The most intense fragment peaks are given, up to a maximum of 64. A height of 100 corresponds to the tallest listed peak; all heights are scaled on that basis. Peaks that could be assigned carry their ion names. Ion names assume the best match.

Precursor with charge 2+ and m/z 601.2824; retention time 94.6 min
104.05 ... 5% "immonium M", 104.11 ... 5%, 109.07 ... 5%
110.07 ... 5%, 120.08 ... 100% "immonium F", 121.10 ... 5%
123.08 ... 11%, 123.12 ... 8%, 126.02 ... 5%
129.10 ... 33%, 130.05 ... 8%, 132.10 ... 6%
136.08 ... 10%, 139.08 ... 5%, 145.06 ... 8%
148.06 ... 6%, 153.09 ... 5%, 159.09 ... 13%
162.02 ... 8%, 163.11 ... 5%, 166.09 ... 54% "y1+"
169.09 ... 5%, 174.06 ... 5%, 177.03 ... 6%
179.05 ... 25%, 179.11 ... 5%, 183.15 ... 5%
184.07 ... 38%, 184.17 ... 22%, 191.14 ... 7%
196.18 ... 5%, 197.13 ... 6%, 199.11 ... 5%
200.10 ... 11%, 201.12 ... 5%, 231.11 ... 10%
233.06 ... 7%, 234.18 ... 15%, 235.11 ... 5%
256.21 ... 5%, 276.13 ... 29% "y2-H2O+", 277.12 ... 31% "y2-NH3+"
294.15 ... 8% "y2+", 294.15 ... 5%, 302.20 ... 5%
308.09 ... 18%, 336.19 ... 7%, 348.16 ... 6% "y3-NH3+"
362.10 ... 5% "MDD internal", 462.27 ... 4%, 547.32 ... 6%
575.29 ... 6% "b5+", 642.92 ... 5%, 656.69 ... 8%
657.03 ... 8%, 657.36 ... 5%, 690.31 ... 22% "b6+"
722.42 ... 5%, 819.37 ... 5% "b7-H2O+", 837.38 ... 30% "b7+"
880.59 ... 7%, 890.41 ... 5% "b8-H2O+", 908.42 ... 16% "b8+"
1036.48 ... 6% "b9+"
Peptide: KTVMDDFAQF (very high, 99%)
PTMs: none | Molecular formula: C54H80N12O17S | Theoretical neutral mass: 1200.5485 Da | Mass error: +1.4 ppm | Matched intensity: 44% | Cleavages seen: 5 of 9 | From protein: Albumin (Alb, P07724) | Organism: Mus musculus | Neutral mass: 1200.550 Da | Order taken from the database: K1-D5

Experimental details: The biological material was derived from Mus musculus. No protease was added before measurement. MS2 fragmentation method: HCD.